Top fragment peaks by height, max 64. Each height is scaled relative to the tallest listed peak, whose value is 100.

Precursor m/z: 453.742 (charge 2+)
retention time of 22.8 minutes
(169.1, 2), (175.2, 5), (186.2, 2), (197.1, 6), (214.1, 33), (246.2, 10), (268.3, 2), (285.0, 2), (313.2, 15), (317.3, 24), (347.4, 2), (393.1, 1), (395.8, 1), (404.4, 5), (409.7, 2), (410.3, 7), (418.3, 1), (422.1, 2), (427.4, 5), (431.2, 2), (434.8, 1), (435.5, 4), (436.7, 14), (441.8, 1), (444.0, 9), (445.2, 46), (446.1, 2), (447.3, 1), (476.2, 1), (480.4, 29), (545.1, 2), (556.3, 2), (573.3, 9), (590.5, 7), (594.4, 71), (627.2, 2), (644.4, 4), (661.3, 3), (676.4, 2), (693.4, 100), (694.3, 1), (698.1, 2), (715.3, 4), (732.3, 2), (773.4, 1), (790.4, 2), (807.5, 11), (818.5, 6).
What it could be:
#1 VNVNYAAR (prob. 0.99)
Formula: C39H63N13O12 | Theoretical neutral mass: 905.4719 Da | Explained intensity: 85% | Cleavages seen: 7 of 7 | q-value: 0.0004 | Measured neutral mass: 905.469 Da | Stretches of unproven order: none
Interpreted peaks: {"175.2": "y1+", "197.1": "b2-NH3+", "214.1": "b2+", "246.2": "y2+", "313.2": "b3+", "317.3": "y3+", "404.4": "y7++", "410.3": "b4-NH3+", "427.4": "b4+", "445.2": "p-H2O++", "480.4": "y4+", "573.3": "b5-NH3+", "590.5": "b5+", "594.4": "y5+", "644.4": "b6-NH3+", "661.3": "b6+", "693.4": "y6+", "694.3": "y6+ isotope", "715.3": "b7-NH3+", "732.3": "b7+", "790.4": "y7-NH3+", "807.5": "y7+"}

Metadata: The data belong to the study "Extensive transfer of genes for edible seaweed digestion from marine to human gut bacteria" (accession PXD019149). Sample organism: Bacteroides thetaiotaomicron. Sample details: strain: 3731. Proteolysis: trypsin. The peptide ions were fragmented by CID; the mass spectrometer was LTQ Orbitrap Classic. Fragment m/z values are accurate only to about 0.5.